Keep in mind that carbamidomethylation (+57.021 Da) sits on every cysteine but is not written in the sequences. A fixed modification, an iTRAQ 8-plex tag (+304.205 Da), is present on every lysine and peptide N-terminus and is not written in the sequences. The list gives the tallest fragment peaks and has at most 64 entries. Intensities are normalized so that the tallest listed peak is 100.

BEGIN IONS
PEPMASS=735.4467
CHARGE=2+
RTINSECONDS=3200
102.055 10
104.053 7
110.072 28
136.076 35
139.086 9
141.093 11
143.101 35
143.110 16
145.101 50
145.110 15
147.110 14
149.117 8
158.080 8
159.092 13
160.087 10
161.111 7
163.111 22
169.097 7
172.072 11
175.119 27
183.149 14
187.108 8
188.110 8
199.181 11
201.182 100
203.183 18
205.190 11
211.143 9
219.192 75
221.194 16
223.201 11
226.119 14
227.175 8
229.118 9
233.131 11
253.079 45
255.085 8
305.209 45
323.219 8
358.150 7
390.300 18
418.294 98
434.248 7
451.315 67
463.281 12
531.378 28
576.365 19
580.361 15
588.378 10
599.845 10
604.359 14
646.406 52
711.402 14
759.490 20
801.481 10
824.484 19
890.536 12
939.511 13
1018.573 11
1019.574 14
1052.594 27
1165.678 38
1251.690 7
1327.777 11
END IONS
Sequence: ILDLMEK (99%)
Modified residues: only the fixed ones; Calculated mass: 1468.8785 Da; Precursor mass error: +0.3 ppm; Share of listed intensity explained: 35%; Species: Penaeus vannamei; Measured neutral mass: 1468.879 Da; Residues the ladder does not order: none
Fragment assignments: {"y1 +K": 451.315, "y2 +E": 580.361, "y3 +M": 711.402, "y4 +L": 824.484, "y5 +D": 939.511, "y6 +L": 1052.594, "b1 +I": 418.294, "b2 +L": 531.378, "b3 +D": 646.406, "b4 +L": 759.490, "b5 +M": 890.536, "b6 +E": 1019.574, "a1": 390.300, "Imm-E": 102.055, "Imm-M": 104.053, "tag ion": 305.209}

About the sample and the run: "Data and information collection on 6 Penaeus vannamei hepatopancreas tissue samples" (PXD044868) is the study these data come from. Material from Penaeus vannamei was analysed. The sample: material: hepatopancreas; treatment: white spot syndrome virus infection; time: 12 h post infection. Enzyme used for proteolysis: trypsin. Source instrument: Q Exactive HF.